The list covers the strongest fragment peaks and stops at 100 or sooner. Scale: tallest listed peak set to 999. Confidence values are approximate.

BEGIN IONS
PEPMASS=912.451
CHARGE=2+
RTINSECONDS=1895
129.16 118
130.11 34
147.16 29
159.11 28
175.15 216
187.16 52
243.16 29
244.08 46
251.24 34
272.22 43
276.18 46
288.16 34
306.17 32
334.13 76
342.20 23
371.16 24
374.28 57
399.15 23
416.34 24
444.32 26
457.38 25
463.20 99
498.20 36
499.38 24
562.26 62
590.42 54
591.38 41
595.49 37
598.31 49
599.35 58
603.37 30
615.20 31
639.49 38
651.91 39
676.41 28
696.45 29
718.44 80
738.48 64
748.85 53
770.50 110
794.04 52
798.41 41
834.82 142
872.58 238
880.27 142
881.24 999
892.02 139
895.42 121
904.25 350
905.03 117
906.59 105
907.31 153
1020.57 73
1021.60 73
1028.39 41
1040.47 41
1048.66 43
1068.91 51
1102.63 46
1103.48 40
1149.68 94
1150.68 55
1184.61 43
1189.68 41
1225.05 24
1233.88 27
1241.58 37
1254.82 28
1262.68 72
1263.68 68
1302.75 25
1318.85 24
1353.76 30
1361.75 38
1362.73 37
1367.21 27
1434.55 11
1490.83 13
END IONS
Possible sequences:
* M(ox)WEVLESTTQTKAQR [0.99]
Modifications: oxidation on M1 | Chemical formula: C77H126N22O27S | Theoretical neutral mass: 1822.8883 Da | Bonds covered: 8 of 14 | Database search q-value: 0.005 | From protein: Spectrin beta chain, non-erythrocytic 1 (Sptbn1, Q62261) | Location: 1361-1375 | Observed mass: 1822.887 Da
Explained peaks:
y1	175.15
y3	374.28
y5	603.37
y9	1020.57
y10	1149.68
y11	1262.68
y12	1361.75
y13	1490.83
b2	334.13
b3	463.20
b4	562.26
a2	306.17
imm W	159.11
y10 iso1	1150.68
y11 iso1	1263.68
y12 iso1	1362.73

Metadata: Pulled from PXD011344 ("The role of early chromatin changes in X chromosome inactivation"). Organism(s): Mus musculus. Sample details: strain: TX1072 female embryonic stem cell line or derived clone; material: embryonic stem cell nuclear extract; extract: anti-FLAG immunoprecipitation, on-bead digest. Proteolytic enzyme: trypsin. The instrument in this experiment was Orbitrap Fusion; ions were fragmented by HCD. Low-resolution MS/MS; allow 0.5 m/z on fragment masses.